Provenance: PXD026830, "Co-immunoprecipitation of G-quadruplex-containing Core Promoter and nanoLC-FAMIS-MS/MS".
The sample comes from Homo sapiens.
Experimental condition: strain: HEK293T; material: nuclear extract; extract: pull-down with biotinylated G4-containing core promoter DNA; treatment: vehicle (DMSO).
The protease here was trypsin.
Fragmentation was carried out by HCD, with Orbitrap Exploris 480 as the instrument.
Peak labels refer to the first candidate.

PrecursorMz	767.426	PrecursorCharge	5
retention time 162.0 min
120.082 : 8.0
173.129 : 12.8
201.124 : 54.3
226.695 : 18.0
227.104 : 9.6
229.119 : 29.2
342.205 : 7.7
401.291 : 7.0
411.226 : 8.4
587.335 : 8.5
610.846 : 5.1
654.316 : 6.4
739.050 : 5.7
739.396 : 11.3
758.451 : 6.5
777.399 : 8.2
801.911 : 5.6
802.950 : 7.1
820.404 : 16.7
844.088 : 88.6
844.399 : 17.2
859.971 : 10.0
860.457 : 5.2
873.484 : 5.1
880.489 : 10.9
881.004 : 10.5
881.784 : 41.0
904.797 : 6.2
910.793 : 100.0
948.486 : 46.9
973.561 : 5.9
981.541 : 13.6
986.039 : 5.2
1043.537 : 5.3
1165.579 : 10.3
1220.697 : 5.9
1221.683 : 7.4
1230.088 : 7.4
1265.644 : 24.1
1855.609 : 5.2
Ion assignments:
y8 873.484
y11 +PIH 1220.697
y11^2+ 610.846
y16^2+ 880.489
y16^3+ 587.335
b14^2+ 802.950
b15^2+ +N 859.971
y2-NH3 201.124
y14-H2O^2+ 758.451
Peptide matches:
1. KIAELEMGLLHLQQNIEIPEISLPIHPMITNVAK [60%]